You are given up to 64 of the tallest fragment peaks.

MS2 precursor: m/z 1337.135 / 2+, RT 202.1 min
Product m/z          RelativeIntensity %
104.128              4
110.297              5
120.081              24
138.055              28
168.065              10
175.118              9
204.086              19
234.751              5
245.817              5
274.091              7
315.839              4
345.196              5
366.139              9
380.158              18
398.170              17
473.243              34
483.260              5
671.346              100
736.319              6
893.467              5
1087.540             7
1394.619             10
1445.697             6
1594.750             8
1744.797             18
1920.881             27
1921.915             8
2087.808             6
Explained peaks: 175.118 = y1, 473.243 = y4, 671.346 = y6, 1087.540 = y10, 1394.619 = y12, 1594.750 = y14, 1920.881 = y17, 398.170 = b3, 380.158 = b3-18, 736.319 = b6-17, 120.081 = imm(F)
Possible identities:
1. YSFLQNPQTSLC[+57.0215]FSESIPTPSNR (confidence 0.90)
PTMs: carbamidomethylation on C12; Formula: C117H177N31O39S; Theoretical neutral mass: 2672.2541 Da; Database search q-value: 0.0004; Neutral mass: 2672.255 Da

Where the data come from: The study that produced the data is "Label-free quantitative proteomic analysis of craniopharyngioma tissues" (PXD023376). Biological source: Homo sapiens. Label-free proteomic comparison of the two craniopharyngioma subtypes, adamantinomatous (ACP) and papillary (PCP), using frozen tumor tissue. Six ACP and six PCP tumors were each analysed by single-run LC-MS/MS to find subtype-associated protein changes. Sample details: material: tumor tissue; clinical group: adamantinomatous craniopharyngioma. Proteins were proteolysed with trypsin. Instrument used: Q Exactive Plus. Fragmentation used: HCD.